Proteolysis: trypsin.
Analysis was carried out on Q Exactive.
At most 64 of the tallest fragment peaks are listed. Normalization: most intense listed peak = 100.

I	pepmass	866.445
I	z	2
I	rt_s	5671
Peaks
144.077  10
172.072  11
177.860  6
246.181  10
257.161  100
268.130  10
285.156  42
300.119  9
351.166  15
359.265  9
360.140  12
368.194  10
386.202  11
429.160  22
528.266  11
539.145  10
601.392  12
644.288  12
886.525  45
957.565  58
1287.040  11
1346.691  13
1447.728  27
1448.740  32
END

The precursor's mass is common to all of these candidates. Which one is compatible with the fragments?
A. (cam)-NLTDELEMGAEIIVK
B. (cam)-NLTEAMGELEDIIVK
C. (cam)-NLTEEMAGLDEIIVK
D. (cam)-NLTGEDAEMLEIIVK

C, which is (cam)-NLTEEMAGLDEIIVK. How many b and y ions match? 8 for A, 7 for B, 11 for C and 8 for D.

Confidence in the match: 0.85
Peak labels: 144.077 -> a1; 172.072 -> b1; 246.181 -> y2; 257.161 -> a2; 268.130 -> b2-17; 285.156 -> b2; 359.265 -> y3; 360.140 -> int TEE; 368.194 -> b3-18; 386.202 -> b3; 601.392 -> y5; 644.288 -> b5; 886.525 -> y8; 957.565 -> y9; 1346.691 -> y12; 1447.728 -> y13; 1448.740 -> y13 isotope